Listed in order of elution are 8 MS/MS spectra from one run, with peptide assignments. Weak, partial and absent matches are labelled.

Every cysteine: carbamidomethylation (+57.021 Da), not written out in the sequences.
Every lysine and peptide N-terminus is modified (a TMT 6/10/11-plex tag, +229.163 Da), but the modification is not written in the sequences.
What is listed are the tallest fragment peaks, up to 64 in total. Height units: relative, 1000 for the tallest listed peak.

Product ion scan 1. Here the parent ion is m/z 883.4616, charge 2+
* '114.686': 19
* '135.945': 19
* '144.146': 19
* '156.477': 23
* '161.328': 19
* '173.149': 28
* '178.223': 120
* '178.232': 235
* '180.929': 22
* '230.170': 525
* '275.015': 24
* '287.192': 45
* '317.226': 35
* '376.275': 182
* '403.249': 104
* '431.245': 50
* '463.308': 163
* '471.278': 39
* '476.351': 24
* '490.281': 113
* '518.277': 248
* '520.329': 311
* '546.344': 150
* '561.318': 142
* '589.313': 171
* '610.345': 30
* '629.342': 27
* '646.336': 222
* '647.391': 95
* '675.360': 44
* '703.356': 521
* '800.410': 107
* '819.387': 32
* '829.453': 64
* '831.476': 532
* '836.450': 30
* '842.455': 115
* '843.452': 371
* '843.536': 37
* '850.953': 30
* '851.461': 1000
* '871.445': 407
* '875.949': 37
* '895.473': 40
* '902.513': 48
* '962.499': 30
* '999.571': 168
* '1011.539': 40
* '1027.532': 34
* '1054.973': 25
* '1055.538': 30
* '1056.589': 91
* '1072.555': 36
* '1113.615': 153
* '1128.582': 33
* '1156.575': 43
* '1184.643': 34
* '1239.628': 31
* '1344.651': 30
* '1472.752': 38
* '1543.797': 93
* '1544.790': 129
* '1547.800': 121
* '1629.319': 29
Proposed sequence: GGSSAGGPAPSTM[Oxidation]SK, probability 99%
From protein: Ribose-5-phosphate isomerase (Rpia, D4A7L6); Location: 56-70; Precursor neutral mass: 1764.909 Da; Order not fixed by the main ion series: G2-S3, P10-S11
Ion assignments:
230.170  whole tag
287.192  b1+
376.275  y1+
403.249  a3+
431.245  b3+
463.308  y2+
490.281  a4+
518.277  b4+
546.344  y3-CH4SO+
561.318  a5+
589.313  b5+
610.345  y3+
646.336  b6+
647.391  y4-CH4SO+
675.360  a7+
703.356  b7+
800.410  b8+
831.476  y6-CH4SO+
843.452  a9+
851.461  precursor-CH4SO++
871.445  b9+
895.473  y6+
902.513  y7-CH4SO+
999.571  y8-CH4SO+
1027.532  a11+
1055.538  b11+
1056.589  y9-CH4SO+
1113.615  y10-CH4SO+
1128.582  a12+
1156.575  b12+
1184.643  y11-CH4SO+

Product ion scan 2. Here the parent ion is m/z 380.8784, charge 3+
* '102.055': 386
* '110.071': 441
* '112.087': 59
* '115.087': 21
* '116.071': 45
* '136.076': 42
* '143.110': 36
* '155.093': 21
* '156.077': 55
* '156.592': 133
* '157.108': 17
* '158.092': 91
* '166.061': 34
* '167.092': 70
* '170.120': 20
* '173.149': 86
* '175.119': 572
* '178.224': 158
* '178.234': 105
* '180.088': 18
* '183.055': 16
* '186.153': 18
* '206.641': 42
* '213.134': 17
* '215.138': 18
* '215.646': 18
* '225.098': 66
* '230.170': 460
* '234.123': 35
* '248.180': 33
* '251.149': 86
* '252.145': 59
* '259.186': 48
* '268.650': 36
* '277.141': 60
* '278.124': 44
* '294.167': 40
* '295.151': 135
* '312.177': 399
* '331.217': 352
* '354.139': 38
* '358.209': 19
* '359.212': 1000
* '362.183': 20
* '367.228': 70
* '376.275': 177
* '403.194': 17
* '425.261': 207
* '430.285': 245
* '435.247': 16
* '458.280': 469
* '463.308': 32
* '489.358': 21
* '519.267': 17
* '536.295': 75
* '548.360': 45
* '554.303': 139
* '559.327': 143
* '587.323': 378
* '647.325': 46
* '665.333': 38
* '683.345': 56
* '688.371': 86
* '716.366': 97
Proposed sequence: EVEELHR, probability 90%
From protein: Centriolin (Cntrl, A0A1B0GWU0); Precursor neutral mass: 1139.613 Da; Order not fixed by the main ion series: none
Ion assignments:
102.055  Imm-E
110.071  Imm-H
112.087  Imm-R-NH3
156.592  y2++
157.108  y1-H2O+
158.092  y1-NH3+
175.119  y1+
213.134  y3++
230.170  whole tag
251.149  internal LH
268.650  y4-H2O++
294.167  y2-H2O+
295.151  y2-NH3+
312.177  y2+
331.217  a1+
359.212  b1+
425.261  y3+
430.285  a2+
458.280  b2+
536.295  y4-H2O+
554.303  y4+
559.327  a3+
587.323  b3+
665.333  y5-H2O+
683.345  y5+
688.371  a4+
716.366  b4+

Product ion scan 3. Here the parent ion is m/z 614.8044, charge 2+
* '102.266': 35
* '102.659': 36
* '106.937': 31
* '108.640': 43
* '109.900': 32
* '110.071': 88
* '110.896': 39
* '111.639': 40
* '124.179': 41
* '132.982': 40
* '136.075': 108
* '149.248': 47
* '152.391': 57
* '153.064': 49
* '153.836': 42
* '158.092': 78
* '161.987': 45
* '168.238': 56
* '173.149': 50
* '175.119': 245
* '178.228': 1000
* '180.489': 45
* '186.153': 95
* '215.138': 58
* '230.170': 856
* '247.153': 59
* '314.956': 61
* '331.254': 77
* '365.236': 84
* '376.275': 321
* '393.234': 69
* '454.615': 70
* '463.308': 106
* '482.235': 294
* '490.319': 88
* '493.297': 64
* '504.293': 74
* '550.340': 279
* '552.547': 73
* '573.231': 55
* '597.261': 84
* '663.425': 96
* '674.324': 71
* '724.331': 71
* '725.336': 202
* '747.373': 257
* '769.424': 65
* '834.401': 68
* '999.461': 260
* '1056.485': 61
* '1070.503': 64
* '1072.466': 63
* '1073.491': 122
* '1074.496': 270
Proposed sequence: SSIDDSYGR, probability 70%
Precursor neutral mass: 1227.594 Da
Ion assignments:
136.075  Imm-Y
158.092  y1-NH3+
175.119  y1+
230.170  whole tag
482.235  y4+
597.261  y5+
747.373  b5+
834.401  b6+

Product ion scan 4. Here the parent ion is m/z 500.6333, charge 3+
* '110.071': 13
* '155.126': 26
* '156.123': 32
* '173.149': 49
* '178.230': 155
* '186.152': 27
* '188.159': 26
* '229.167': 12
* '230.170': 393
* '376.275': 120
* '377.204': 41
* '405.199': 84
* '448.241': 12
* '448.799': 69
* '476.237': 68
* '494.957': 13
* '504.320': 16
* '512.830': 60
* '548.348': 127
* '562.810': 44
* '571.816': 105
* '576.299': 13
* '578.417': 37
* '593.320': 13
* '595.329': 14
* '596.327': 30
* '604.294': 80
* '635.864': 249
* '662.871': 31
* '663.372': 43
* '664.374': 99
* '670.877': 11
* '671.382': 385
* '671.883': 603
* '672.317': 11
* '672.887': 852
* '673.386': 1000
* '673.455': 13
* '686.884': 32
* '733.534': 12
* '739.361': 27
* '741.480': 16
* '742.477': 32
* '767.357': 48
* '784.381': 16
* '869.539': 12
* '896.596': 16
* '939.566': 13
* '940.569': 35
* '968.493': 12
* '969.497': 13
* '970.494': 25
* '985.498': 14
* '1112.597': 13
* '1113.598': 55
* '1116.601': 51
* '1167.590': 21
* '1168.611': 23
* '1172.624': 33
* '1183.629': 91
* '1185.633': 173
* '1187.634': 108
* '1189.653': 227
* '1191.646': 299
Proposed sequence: unknown
Precursor neutral mass: 1498.878 Da

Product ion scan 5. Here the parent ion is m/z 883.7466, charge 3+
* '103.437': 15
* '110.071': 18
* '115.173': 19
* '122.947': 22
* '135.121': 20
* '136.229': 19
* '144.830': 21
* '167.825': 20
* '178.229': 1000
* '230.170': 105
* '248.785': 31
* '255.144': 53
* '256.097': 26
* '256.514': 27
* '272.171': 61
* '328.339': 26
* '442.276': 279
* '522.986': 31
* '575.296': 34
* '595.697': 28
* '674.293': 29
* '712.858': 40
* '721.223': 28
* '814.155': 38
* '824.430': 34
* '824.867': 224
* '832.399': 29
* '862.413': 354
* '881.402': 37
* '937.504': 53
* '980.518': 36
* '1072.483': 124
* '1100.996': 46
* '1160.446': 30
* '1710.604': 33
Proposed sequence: SGNSQEEAETRDDISPM[Oxidation]DGIPR, probability 90%
From protein: Hormone-sensitive lipase (Lipe, P15304); Location: 924-945; Precursor neutral mass: 2648.218 Da; Order not fixed by the main ion series: S1-S4, Q5-E6, E7-D13, S15-D18, G19-I20, P21-R22
Ion assignments:
230.170  whole tag
255.144  y2-NH3+
272.171  y2+
442.276  y4+
575.296  b4+
824.867  b13++
832.399  b6+
862.413  precursor-CH4SO+++
881.402  b14++
937.504  y9-CH4SO+
1072.483  y19-H2O++

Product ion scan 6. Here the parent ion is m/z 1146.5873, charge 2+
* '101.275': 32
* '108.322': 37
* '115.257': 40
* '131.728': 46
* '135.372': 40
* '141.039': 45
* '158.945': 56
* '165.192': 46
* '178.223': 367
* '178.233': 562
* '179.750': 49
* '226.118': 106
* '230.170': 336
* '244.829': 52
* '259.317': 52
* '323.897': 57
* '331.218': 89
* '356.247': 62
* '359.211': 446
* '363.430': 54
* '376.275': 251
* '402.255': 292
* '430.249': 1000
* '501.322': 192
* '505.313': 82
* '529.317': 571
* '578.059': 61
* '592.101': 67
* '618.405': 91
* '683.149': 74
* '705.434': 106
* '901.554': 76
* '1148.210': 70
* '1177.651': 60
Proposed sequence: EAVPQEEGEEM[Oxidation]ISLEK, probability 90%
From protein: Nuclear autoantigenic sperm protein (Nasp, Q66HD3); Location: 255-270; Precursor neutral mass: 2291.160 Da; Order not fixed by the main ion series: P4-I12
Ion assignments:
226.118  internal PQ
230.170  whole tag
331.218  a1+
359.211  b1+
376.275  y1+
402.255  a2+
430.249  b2+
501.322  a3+
505.313  y2+
529.317  b3+
618.405  y3+
705.434  y4+
901.554  y6-CH4SO+

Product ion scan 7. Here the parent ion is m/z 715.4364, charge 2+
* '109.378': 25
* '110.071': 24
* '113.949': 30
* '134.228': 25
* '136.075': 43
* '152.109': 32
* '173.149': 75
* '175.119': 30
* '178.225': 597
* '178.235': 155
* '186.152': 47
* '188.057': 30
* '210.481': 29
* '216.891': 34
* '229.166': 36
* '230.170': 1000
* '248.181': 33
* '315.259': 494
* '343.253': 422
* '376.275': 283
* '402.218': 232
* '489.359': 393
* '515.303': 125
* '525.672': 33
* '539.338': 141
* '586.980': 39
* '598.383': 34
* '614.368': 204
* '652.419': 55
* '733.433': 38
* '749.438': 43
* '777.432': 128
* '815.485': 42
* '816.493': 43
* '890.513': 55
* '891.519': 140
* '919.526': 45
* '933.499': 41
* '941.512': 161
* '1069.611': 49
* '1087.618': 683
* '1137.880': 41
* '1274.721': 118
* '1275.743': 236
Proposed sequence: IPASVEDLK, probability 90%
From protein: Zinc finger MYM-type containing 2 (Zmym2, A0ABK0L8Q0); Location: 975-983; Precursor neutral mass: 1428.858 Da; Order not fixed by the main ion series: P2-A3, S4-V5, E6-D7
Ion assignments:
230.170  whole tag
315.259  a1+
343.253  b1+
376.275  y1+
489.359  y2+
733.433  y4+
919.526  y6+
941.512  b7+
1069.611  y8-H2O+
1087.618  y8+

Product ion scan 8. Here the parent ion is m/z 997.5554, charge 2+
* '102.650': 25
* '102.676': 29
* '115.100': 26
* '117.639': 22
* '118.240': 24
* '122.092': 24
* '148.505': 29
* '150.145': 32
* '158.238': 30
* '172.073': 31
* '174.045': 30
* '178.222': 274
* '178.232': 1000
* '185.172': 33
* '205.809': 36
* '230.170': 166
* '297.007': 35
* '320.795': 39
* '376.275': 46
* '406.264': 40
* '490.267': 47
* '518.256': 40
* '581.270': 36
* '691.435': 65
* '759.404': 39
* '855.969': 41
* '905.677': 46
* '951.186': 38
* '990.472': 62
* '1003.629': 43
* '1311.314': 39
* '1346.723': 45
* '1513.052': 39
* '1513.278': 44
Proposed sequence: GCALQCAILSPAFK, probability 75%
Precursor neutral mass: 1993.096 Da
Ion assignments:
230.170  whole tag
376.275  y1+
490.267  a3+
518.256  b3+
691.435  y4+
759.404  b5+
990.472  b7+
1346.723  y10-NH3+

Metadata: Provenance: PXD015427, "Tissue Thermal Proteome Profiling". Source species: Rattus norvegicus. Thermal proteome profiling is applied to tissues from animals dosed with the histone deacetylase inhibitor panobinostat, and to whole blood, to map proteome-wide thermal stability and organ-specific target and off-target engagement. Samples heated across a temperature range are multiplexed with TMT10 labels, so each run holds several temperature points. Digest: trypsin. Note that the data were acquired on Q Exactive with HCD fragmentation.